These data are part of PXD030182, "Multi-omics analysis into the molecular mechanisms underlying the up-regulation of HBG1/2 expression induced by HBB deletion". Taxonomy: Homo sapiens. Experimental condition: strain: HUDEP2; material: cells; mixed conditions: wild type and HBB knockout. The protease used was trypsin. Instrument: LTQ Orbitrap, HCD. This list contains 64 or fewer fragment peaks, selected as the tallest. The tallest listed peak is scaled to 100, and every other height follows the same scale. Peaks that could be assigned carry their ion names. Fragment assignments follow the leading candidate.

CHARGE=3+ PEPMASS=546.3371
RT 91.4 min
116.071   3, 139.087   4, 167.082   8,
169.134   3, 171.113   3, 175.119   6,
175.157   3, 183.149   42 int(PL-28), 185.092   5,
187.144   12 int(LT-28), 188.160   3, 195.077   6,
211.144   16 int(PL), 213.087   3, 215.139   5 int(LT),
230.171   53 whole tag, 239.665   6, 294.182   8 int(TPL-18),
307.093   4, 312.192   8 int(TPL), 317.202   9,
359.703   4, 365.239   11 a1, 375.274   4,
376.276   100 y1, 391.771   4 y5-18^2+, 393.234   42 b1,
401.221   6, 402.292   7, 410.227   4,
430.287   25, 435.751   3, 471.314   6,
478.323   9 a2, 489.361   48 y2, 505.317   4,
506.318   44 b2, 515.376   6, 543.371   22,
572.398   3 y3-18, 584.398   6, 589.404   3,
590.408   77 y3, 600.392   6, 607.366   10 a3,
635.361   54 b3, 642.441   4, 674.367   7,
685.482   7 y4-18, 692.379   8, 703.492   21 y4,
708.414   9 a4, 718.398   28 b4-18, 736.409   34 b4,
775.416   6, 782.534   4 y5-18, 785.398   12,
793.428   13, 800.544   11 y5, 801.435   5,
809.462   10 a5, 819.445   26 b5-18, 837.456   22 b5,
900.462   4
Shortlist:
#1 [TMT6plex]-YIETTPLTIK[TMT6plex] (confidence 99%)
Modified residues: a TMT 6/10/11-plex tag on the N-terminus and a TMT 6/10/11-plex tag on K10
Chemical formula: C71[13C]8H131N13[15N]2O21
Precursor error: +2.5 ppm
Bond coverage: 9 of 9
Organism: Homo sapiens
Precursor neutral mass: 1635.989 Da